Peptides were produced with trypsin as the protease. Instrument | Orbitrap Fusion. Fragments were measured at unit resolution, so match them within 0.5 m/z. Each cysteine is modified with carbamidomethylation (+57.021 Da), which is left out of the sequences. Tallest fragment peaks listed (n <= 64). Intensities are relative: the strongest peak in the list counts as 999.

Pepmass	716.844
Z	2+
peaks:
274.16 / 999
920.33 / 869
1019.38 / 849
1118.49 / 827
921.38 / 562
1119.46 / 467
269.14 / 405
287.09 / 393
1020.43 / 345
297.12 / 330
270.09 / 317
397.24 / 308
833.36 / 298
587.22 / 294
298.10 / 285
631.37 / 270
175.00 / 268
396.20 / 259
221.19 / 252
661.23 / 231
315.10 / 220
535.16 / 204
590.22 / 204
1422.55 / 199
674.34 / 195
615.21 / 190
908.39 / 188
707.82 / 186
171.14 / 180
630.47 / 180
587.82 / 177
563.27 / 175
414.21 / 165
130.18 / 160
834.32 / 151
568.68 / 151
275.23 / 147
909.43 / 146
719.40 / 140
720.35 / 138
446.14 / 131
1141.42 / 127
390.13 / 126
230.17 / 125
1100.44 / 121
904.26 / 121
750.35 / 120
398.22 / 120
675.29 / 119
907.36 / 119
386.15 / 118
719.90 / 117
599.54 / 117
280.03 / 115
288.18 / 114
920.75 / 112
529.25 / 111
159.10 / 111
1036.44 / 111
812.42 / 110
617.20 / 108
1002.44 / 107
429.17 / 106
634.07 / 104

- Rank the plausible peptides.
  QWVVSNENSDVR
Confidence in the match: 99%
Alternative assignments: none found

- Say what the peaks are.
  274.16 -> y2+, 920.33 -> y8+, 1019.38 -> y9+, 1118.49 -> y10+, 1119.46 -> y10+ M+1, 287.09 -> a2+, 1020.43 -> y9+ M+1, 297.12 -> b2-H2O+, 833.36 -> y7+, 175.00 -> y1+, 396.20 -> b3-H2O+, 315.10 -> b2+, 590.22 -> y5+, 707.82 -> precursor-H2O++, 414.21 -> b3+, 834.32 -> y7+ M+1, 719.40 -> y6+, 1141.42 -> b10-H2O+, 1100.44 -> y10-H2O+, 386.15 -> a3+, 159.10 -> immonium W, 1002.44 -> y9-NH3+

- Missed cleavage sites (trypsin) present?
  The peptide contains none.

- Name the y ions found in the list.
  y1, y2, y5, y6, y7, y8, y9 and y10.